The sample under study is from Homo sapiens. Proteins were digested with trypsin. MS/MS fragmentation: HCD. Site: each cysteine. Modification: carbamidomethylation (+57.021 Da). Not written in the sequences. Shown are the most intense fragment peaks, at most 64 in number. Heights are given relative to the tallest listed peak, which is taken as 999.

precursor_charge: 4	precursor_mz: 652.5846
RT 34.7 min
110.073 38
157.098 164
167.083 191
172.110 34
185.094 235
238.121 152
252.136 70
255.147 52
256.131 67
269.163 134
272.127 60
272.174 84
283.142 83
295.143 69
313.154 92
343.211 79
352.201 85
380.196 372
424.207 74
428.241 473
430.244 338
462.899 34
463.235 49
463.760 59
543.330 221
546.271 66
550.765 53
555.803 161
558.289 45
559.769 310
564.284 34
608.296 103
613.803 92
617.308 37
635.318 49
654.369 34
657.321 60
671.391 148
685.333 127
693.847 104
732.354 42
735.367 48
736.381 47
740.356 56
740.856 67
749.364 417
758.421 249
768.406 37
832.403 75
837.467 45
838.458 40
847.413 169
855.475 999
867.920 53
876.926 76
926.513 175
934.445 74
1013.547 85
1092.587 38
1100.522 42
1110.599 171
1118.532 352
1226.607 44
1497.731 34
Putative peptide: SPSPPTQHTGQPPGQPSAPSQLSAPR
Posterior probability: 99%
Mods: none; Elemental formula: C111H175N35O38; Monoisotopic mass: 2606.2837 Da; Error: +9.8 ppm; Protein: Rho GTPase-activating protein 17 (ARHGAP17, Q68EM7); Protein positions: 674-699; Species: Homo sapiens; Neutral mass: 2606.309 Da; Residues whose order the peaks leave open: S1-P2, P4-H8, T9-Q11, P13-G14, P25-R26
Identified fragments:
855.475,y8
428.241,y8²⁺
749.364,b15²⁺
380.196,internal GQPP
1118.532,b11
430.244,y4
559.769,b11²⁺
758.421,y7
185.094,b2
543.330,y5
167.083,b2-H2O
926.513,y9
1110.599,y11
157.098,a2
555.803,y11²⁺
238.121,internal PSA-H2O
671.391,y6
685.333,b14²⁺
608.296,b12²⁺
313.154,internal QPS
1013.547,y10
272.174,y2
283.142,internal GQP
343.211,y3
876.926,b18²⁺
832.403,b8
252.136,internal PPG
295.143,internal QPS-H2O
740.856,b15-NH3²⁺
256.131,internal PSA
272.127,b3
463.760,y9²⁺
740.356,b15-H2O²⁺
867.920,b18-H2O²⁺
550.765,b11-H2O²⁺
255.147,y2-NH3
837.467,y8-H2O
1100.522,b11-H2O
1092.587,y11-H2O
110.073,imm. H
1497.731,b15
564.284,internal PPGQPS
172.110,y3²⁺
654.369,y6-NH3